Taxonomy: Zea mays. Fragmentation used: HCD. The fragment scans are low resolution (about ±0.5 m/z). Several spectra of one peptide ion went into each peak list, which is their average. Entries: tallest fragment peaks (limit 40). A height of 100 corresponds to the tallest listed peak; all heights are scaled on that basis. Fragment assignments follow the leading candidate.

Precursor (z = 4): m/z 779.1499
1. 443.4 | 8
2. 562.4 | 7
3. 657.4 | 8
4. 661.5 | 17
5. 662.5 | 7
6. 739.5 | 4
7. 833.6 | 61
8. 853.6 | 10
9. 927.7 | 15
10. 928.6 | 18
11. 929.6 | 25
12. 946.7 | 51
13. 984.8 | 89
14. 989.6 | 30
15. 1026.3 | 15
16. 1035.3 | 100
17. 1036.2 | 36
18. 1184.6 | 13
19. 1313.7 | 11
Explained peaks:
562.4 b5-H2O
661.5 b6-H2O
662.5 b6-H2O isotope
833.6 b8
927.7 y15 2+ or y25 3+
928.6 b9-H2O
929.6 b9-NH3
946.7 b9
984.8 y17 2+
989.6 y8
1026.3 y18-H2O 2+
1035.3 y18 2+
Suggested sequence: HPVVFVPGIVTGGLELWEGHHC[Carbamidomethyl]AEGLFR [60%]